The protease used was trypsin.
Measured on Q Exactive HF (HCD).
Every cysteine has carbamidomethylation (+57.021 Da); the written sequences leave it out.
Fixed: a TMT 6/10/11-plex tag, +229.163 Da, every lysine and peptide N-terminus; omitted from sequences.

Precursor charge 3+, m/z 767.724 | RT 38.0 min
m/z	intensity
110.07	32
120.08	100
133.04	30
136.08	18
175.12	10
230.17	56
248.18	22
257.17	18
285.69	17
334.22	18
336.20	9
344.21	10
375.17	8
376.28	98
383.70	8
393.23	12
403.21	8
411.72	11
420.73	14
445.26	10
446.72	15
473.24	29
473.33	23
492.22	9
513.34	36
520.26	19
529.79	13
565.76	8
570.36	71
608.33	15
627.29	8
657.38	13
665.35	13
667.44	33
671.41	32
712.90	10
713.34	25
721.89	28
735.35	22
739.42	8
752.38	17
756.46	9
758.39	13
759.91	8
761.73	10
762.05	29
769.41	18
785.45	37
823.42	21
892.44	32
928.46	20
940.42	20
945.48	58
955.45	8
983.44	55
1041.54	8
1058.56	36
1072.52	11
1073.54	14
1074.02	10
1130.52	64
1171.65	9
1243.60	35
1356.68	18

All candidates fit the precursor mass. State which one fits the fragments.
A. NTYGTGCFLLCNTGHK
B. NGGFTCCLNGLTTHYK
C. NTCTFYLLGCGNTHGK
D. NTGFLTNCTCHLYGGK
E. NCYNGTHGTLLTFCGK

Answer: A

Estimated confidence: 0.99
Peak assignments: 110.07 = imm. H, 120.08 = imm. F, 133.04 = imm. C(cam), 136.08 = imm. Y, 230.17 = whole tag, 257.17 = y2++, 336.20 = y4++, 344.21 = b1, 376.28 = y1, 393.23 = y5++, 445.26 = b2, 473.24 = y6++, 513.34 = y2, 529.79 = y7++, 570.36 = y3, 608.33 = b3, 665.35 = b4, 671.41 = y4, 761.73 = precursor-H2O+++, 762.05 = precursor-NH3+++, 785.45 = y5, 823.42 = b6, 928.46 = y6-NH3, 945.48 = y6, 955.45 = a7, 983.44 = b7, 1041.54 = y7-NH3, 1058.56 = y7, 1130.52 = b8, 1171.65 = y8, 1243.60 = b9, 1356.68 = b10